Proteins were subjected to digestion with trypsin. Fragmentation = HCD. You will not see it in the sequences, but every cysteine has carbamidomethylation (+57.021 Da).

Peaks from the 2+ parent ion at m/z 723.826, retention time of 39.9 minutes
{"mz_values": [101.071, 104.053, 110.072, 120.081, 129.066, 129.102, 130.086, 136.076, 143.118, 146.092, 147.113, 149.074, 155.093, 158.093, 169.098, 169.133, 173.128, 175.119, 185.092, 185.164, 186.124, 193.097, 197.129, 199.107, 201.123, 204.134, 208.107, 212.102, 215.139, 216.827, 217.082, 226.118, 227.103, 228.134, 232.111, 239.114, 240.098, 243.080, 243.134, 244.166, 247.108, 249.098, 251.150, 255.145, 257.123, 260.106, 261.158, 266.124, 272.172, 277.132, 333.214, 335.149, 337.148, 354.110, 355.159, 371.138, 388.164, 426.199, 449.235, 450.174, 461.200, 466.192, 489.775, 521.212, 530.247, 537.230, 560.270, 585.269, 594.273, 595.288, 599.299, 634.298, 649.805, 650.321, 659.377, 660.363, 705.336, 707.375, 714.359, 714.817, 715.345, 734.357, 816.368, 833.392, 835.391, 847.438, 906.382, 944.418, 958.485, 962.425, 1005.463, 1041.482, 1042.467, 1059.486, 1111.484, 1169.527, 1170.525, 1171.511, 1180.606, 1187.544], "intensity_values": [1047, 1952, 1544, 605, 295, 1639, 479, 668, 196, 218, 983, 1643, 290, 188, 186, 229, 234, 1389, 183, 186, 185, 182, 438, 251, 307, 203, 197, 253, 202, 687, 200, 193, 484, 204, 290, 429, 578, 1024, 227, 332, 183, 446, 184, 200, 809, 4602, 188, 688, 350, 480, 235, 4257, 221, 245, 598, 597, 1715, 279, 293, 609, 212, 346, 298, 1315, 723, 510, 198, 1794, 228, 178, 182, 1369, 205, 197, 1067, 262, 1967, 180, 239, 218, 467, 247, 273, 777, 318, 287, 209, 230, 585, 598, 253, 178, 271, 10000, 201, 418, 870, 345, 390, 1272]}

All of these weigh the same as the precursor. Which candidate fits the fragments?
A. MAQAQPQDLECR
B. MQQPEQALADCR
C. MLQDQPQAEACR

B, that is, MQQPEQALADCR. Match counts for b and y ions: 3 for A, 14 for B and 3 for C.

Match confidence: 99%
Peak labels: [(1059.49, "y9"), (260.11, "b2"), (335.15, "y2"), (705.34, "y6"), (104.05, "imm(M)"), (585.27, "y10-H2O 2+"), (388.16, "b3"), (175.12, "y1"), (634.30, "y5"), (521.21, "y4"), (1187.54, "y10"), (101.07, "imm(Q)"), (243.08, "b2-NH3"), (1170.53, "y10-NH3"), (257.12, "int QQ"), (833.39, "y7"), (530.25, "y9 2+"), (450.17, "y3"), (962.43, "y8"), (355.16, "int QPE"), (371.14, "b3-NH3"), (227.10, "int PE"), (1169.53, "y10-H2O"), (232.11, "a2"), (426.20, "int PEQA"), (816.37, "y7-NH3"), (1042.47, "y9-NH3"), (199.11, "int PE-CO"), (944.42, "y8-H2O"), (594.27, "y10 2+"), (337.15, "int QPE-H2O"), (714.82, "parent-H2O 2+"), (226.12, "int QP"), (158.09, "y1-NH3"), (1041.48, "y9-H2O")]